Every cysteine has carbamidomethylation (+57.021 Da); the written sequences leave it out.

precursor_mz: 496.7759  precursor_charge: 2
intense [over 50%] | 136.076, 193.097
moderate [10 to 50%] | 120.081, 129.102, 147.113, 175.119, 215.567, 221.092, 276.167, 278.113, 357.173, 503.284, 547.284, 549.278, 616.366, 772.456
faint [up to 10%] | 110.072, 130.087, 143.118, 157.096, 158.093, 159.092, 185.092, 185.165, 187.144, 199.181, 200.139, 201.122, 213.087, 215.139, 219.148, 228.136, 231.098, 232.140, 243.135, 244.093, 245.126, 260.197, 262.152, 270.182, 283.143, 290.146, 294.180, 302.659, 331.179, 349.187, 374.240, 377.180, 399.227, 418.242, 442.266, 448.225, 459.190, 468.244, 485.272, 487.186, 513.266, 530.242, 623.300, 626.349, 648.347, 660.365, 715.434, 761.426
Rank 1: GYGVIENIK (almost certain)
Monoisotopic mass: 991.5338 Da
Error: +3.4 ppm
Share of listed intensity explained: 63%
Backbone bonds with an ion: 7 of 8
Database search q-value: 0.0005
Protein: Peroxidase (LOC100833944, I1GR63)
Neutral mass: 991.537 Da
Peaks accounted for: y1-H2O = 129.102, y1-NH3 = 130.087, imm Y = 136.076, y1 = 147.113, internal GV = 157.096, a2 = 193.097, internal NI-CO = 200.139, internal IE-CO = 215.139, b2 = 221.092, internal NI = 228.136, internal IE = 243.135, internal EN = 244.093, y2 = 260.197, internal GVI = 270.182, b3 = 278.113, a4 = 349.187, y3 = 374.240, b4 = 377.180, y4-H2O = 485.272, y4 = 503.284, y5 = 616.366, y6 = 715.434, y7 = 772.456

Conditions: Organism of origin: Brachypodium distachyon. Conditions of this sample: material: leaf; health: healthy; extract: co-immunoprecipitation eluate, in-gel trypsin digest. The protease used was trypsin. Mass spectrometer Q Exactive HF, fragmentation HCD.